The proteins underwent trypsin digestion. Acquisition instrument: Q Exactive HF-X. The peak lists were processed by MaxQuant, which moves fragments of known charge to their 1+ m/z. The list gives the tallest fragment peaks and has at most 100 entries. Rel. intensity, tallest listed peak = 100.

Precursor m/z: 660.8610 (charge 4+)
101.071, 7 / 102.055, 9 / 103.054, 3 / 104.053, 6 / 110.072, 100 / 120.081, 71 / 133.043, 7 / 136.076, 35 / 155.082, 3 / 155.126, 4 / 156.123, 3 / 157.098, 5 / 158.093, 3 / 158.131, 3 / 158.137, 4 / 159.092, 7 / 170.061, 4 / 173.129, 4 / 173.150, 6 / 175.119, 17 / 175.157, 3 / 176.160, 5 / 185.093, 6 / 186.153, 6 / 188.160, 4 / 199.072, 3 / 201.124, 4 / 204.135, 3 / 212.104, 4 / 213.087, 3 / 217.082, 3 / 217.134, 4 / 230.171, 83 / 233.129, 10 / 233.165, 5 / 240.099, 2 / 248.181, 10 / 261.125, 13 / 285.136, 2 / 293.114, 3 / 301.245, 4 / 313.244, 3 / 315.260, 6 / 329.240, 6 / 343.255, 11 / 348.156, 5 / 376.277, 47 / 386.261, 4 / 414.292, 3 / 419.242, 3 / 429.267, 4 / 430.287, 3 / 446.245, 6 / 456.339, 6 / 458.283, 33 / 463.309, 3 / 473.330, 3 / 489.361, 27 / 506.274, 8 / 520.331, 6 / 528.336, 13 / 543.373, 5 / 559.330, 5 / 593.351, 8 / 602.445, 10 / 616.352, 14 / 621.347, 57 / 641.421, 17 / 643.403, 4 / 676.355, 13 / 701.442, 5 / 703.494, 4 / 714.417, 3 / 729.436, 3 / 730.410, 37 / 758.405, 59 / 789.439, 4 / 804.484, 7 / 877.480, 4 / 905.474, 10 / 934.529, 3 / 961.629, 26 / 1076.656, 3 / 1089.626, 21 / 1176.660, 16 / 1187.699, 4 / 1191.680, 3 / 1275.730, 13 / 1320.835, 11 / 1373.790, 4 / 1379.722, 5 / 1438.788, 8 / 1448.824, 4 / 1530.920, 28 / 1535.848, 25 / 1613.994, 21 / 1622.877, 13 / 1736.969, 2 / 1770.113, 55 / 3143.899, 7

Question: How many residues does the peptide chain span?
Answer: Residues: 18.

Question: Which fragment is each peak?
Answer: 110.072 -> Imm-H, 230.171 -> intact tag, 120.081 -> Imm-F, 758.405 -> b4, 621.347 -> b3, 730.410 -> a4, 136.076 -> Imm-Y, 458.283 -> b2, 1535.848 -> y11, 1089.626 -> y7, 175.119 -> y1, 641.421 -> VSPK(+229.16) internal, 1176.660 -> y8, 1275.730 -> y9, 261.125 -> PY internal, 1622.877 -> y12, 233.129 -> PY-CO internal, 905.474 -> b5, 102.055 -> Imm-E, 1438.788 -> y10, 593.351 -> a3, 506.274 -> y4, 329.240 -> b1, 185.093 -> SP internal, 348.156 -> SPY internal, 157.098 -> SP-CO internal, 877.480 -> a5, 201.124 -> LS internal, 173.129 -> LS-CO internal, 301.245 -> a1, 158.093 -> y1-NH3, 199.072 -> ES-H2O internal, 293.114 -> EY internal, 419.242 -> y3, 430.287 -> a2, 217.082 -> ES internal, 285.136 -> HF internal

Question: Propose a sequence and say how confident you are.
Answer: {"(+229.16)-VEYHFLSPYVSPK(+229.16)ESPFR": 0.99}

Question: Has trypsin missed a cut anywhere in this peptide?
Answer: 1: after K13.

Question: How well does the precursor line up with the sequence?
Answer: The theoretical m/z is 660.8611, which gives an error of -0.2 ppm.

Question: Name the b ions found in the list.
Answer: b1, b2, b3, b4 and b5.

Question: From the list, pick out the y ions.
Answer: y1, y3, y4, y7, y8, y9, y10, y11 and y12.